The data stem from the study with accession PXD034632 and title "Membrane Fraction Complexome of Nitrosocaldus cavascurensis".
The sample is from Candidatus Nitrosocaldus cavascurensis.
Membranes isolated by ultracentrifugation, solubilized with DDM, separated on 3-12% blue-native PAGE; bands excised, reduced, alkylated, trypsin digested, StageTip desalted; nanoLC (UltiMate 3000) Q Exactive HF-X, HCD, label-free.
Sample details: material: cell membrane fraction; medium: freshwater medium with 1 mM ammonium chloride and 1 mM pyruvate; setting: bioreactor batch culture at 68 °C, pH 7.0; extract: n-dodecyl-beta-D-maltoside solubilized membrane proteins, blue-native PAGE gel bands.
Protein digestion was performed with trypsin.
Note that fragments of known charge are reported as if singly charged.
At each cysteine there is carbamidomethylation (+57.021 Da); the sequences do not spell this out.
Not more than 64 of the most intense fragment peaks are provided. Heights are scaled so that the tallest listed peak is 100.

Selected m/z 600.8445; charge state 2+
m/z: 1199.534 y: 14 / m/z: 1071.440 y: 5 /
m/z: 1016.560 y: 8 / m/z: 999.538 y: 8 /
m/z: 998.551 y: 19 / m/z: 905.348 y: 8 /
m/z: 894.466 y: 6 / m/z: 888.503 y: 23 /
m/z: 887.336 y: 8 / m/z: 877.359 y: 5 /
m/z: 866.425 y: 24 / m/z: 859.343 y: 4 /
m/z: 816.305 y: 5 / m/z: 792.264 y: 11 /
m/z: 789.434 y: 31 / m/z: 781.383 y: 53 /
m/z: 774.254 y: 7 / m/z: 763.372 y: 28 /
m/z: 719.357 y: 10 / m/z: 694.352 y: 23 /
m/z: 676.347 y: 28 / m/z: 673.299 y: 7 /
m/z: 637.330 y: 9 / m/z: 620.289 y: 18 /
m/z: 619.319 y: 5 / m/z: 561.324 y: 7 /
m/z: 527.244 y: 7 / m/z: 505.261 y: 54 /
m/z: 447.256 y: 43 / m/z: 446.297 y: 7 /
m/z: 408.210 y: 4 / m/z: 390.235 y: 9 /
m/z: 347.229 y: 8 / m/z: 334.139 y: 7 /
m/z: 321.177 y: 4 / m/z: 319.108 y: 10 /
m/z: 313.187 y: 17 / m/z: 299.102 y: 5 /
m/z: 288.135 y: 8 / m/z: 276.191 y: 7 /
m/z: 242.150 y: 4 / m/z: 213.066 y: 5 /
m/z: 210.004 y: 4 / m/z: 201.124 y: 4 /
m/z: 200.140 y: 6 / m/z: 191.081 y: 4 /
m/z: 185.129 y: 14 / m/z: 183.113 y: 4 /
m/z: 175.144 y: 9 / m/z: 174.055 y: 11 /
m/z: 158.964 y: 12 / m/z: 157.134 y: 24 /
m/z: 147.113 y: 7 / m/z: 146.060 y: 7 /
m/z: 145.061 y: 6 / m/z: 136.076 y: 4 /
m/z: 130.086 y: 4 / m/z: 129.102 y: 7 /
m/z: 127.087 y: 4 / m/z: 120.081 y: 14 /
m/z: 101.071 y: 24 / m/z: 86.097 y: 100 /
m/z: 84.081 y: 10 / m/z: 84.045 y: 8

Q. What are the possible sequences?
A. {"ALQVLDDVSIK": "99%"}

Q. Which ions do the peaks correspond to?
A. {"imm(Q-NH3)": 84.05, "imm(K-NH3)": 84.08, "imm(L/I)": 86.10, "imm(Q)": 101.07, "y1-H2O": 129.10, "y1-NH3": 130.09, "y1": 147.11, "a2": 157.13, "b2": 185.13, "b3": 313.19, "y3": 347.23, "y4": 446.30, "y5": 561.32, "y6": 676.35, "y7": 789.43, "y8": 888.50, "y9-H2O": 998.55, "y9-NH3": 999.54, "y9": 1016.56}

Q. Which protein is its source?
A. Thermosome subunit (ths, A0A2K5ANY4), residues 140 to 150.

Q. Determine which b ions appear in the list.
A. b2 and b3.

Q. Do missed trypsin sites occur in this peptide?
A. No site was missed.